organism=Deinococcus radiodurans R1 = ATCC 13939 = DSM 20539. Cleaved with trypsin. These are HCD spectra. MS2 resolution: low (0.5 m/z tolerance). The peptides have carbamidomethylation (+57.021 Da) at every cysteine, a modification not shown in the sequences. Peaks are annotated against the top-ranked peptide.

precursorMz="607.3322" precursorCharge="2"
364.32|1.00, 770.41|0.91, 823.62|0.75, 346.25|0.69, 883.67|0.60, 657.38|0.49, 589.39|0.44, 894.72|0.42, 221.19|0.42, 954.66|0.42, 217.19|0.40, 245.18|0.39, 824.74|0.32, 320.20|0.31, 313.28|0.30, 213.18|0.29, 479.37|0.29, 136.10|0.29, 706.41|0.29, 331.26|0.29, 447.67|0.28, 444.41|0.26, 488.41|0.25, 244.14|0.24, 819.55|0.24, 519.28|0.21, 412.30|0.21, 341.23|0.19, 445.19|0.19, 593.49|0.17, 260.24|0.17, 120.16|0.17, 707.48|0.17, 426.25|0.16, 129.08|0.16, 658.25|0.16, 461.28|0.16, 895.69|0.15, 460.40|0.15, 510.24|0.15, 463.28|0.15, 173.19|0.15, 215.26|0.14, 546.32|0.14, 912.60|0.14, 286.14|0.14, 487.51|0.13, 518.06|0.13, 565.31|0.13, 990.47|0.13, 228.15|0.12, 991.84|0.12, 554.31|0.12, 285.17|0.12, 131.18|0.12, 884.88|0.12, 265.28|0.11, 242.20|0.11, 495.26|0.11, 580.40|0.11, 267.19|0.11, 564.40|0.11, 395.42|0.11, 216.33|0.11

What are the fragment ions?
y2 +IK 260.24, y7 823.62, y8 +A 894.72, b2 +YG 221.19, b3 +V 320.20, b5 +AP 488.41, b9 954.66, y5-H2O 593.49, a5 460.40, y7 iso1 824.74, y8 iso1 895.69

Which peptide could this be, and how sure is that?
YGVAPDHLTIK - 0.98

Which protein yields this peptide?
Ferredoxin/ferredoxin--NADP reductase, putative (DR_0496, Q9RX19), residues 80 to 90.

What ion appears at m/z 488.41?
The peak at m/z 488.41 is the ion b5, which here means the first 5 residues (YGVAP), charge 1+.